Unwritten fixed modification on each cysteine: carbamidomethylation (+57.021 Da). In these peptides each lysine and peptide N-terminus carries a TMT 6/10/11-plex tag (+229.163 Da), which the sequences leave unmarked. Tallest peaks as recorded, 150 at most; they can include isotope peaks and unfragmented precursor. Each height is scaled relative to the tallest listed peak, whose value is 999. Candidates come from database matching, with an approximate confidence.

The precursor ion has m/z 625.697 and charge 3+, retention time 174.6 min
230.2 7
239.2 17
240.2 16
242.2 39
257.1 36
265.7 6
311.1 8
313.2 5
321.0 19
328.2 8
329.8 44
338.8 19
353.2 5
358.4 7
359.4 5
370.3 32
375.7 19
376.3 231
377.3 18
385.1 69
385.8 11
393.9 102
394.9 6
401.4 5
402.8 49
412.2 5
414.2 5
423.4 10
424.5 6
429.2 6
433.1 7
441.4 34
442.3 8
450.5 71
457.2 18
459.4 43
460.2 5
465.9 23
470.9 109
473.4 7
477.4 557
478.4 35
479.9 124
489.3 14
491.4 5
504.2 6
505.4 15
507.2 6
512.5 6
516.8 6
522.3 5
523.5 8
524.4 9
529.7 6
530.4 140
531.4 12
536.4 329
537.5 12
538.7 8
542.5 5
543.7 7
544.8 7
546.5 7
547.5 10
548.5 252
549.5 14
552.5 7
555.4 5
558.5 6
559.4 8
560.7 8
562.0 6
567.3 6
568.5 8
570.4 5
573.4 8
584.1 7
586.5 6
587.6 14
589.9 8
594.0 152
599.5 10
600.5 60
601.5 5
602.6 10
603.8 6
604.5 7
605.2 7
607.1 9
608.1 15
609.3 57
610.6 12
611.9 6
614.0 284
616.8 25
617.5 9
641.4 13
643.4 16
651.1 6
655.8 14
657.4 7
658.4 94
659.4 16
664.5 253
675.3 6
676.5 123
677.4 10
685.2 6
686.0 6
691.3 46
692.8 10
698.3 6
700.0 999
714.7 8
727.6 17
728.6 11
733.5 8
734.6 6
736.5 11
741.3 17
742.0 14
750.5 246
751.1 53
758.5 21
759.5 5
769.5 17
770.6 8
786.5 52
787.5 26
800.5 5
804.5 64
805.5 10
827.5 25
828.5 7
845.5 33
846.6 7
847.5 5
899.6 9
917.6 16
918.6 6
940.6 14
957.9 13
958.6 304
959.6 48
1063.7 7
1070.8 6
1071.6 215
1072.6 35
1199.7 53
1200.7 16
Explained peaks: y1 at 376.3, y1+i at 377.3, y5(2+) at 402.8, b6-H2O(2+) at 470.9, y2 at 477.4, y2+i at 478.4, b6(2+) at 479.9, y3-H2O at 530.4, y3-H2O+i at 531.4, b7(2+) at 536.4, y3 at 548.5, y3+i at 549.5, b8(2+) at 600.5, y9(2+) at 616.8, y4-H2O at 658.4, y4-H2O+i at 659.4, b9(2+) at 664.5, y4 at 676.5, y4+i at 677.4, b10(2+) at 700.0, b11(2+) or y11-H2O(2+) at 750.5, b4 at 758.5, b4+i at 759.5, y5-H2O at 786.5, y5 at 804.5, y5+i at 805.5, b5-H2O at 827.5, b5-H2O+i at 828.5, b5 at 845.5, b5+i at 846.6, b6 at 958.6, b6+i at 959.6, b7 at 1071.6, b7+i at 1072.6, b8 at 1199.7, b8+i at 1200.7
Leading candidate: QVWDSIIQQATK, 99%
Modified residues: only the fixed ones; Formula: C79[13C]8H141N19[15N]2O24; Intensity explained: 70%; Protein: Exportin-1 (XPO1, O14980); Residues: 663-674; Protein's organism: Homo sapiens; Precursor neutral mass: 1874.069 Da; Specificity: one end was not made by the enzyme

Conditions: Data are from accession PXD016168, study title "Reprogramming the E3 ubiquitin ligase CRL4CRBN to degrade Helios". Sample species: Homo sapiens. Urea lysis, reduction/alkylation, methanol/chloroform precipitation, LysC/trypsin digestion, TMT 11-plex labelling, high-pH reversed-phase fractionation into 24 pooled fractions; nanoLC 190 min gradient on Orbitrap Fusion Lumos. Recorded for this sample: run type: fraction series; strain: Jurkat; material: cells; health: T-cell acute lymphoblastic leukemia cell line; time: 4 hours; tmt channels: vehicle (DMSO) x3, ALV1 1 µM, ALV2 1 µM; fraction: 22. Enzyme used for proteolysis: trypsin. Data were collected with CID fragmentation on Orbitrap Fusion Lumos. MS2 resolution: low (0.5 m/z tolerance).